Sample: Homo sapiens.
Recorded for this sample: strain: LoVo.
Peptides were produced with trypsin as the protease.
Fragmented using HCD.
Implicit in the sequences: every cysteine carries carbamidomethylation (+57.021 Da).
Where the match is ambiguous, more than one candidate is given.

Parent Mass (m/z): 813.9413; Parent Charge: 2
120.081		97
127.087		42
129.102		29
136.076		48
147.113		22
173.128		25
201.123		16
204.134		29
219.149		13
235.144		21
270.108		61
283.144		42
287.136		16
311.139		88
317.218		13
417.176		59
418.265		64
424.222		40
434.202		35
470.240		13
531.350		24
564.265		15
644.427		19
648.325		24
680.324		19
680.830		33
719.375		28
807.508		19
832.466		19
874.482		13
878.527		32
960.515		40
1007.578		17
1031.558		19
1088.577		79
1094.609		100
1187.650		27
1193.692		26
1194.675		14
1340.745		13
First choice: (carb)-KDFVSEAYLITLGK
Chance of being right: 0.70
Lower-ranked matches: (carb)-KDFVSEAYLLTLGK - 0.30
Precursor neutral mass: 1625.868 Da
Fragment assignments, taking the likeliest candidate:
ion	m/z
Imm-F	120.08
y1-H2O	129.10
Imm-Y	136.08
y1	147.11
y2	204.13
b2-NH3	270.11
b2	287.14
y3	317.22
b3-NH3	417.18
y4	418.27
b3	434.20
y5	531.35
y6	644.43
y13-H2O++	719.38
y8	878.53
y9	1007.58
y10	1094.61
y11	1193.69
y12	1340.75